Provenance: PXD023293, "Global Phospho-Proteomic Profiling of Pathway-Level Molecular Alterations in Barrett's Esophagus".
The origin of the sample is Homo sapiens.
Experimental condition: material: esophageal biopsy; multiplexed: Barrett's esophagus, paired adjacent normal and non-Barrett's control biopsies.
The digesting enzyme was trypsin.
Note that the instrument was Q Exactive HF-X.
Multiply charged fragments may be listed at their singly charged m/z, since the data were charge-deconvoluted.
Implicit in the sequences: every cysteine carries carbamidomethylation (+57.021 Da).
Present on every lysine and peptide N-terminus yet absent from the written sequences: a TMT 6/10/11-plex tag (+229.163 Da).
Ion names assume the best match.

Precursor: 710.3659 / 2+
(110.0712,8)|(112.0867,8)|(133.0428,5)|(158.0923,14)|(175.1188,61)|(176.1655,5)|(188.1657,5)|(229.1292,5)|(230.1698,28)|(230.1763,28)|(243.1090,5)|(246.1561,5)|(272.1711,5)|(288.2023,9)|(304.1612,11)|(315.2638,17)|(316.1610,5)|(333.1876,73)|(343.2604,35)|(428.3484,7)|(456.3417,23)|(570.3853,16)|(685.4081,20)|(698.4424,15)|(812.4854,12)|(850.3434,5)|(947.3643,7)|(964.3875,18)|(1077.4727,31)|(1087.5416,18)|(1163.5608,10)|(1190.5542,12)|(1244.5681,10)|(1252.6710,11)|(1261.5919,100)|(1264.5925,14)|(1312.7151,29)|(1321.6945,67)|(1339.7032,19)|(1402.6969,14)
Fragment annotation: 112.0867 immonium R-NH3; 133.0428 immonium C(cam); 158.0923 y1-NH3; 175.1188 y1; 229.1292 y2-NH3; 230.1698 tag ion; 243.1090 int(NQ); 246.1561 y2; 315.2638 a1; 316.1610 y3-NH3; 333.1876 y3; 343.2604 b1; 428.3484 a2; 456.3417 b2; 570.3853 b3; 698.4424 b4; 812.4854 b5; 850.3434 y7; 947.3643 y8-NH3; 964.3875 y8; 1077.4727 y9; 1087.5416 b7
Candidates, best first: {"LINQNCDSAR": "very strong, 99%"}
Mods: only the fixed ones | Formula: C54[13C]4H99N18[15N]O20S | Calculated mass: 1418.7139 Da | Matched intensity: 52% | Bonds covered: 8 of 9 | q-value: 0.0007 | Source protein: Insulin growth factor-like family member 1 (IGFL1, Q6UW32) | Protein positions: 90-99 | Species: Homo sapiens | Precursor neutral mass: 1418.717 Da | Residues the ladder does not order: C6-D7